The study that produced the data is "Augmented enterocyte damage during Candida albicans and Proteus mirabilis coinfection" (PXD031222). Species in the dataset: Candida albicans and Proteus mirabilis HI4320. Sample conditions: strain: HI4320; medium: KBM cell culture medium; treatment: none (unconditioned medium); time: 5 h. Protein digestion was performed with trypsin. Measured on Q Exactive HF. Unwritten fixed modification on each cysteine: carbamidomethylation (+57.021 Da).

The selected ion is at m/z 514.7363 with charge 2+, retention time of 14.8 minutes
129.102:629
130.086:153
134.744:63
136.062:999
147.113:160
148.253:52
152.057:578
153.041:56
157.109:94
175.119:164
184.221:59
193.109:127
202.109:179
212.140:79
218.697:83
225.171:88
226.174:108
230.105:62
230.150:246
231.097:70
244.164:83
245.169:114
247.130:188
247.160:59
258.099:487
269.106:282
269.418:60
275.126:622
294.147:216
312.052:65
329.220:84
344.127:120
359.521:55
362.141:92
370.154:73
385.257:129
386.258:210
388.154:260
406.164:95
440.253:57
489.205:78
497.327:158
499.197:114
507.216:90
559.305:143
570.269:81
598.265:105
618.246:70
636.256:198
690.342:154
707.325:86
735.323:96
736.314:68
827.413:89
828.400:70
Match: HHMTEVM[+15.9949]K
Est. probability: 0.99
PTMs: oxidation on M7; Formula: C42H69N13O13S2; Theoretical neutral mass: 1027.4579 Da; Precursor mass error: +0.1 ppm; Source protein: GTP cyclohydrolase 1 (folE, B4ESX9); Organism: Proteus mirabilis; Observed mass: 1027.458 Da; Order not shown by the fragments: none
Labelled peaks:
m/z 129.102: y1-H2O
m/z 130.086: y1-NH3
m/z 147.113: y1
m/z 230.150: y2-CH4SO
m/z 247.130: a2
m/z 275.126: b2
m/z 294.147: y2
m/z 329.220: y3-CH4SO
m/z 344.127: int. MTE-H2O
m/z 362.141: int. MTE
m/z 370.154: int. HMT
m/z 388.154: b3-H2O
m/z 406.164: b3
m/z 489.205: b4-H2O
m/z 499.197: int. HMTE
m/z 507.216: b4
m/z 559.305: y5-CH4SO
m/z 618.246: b5-H2O
m/z 636.256: b5
m/z 707.325: a6
m/z 735.323: b6
m/z 827.413: y7-CH4SO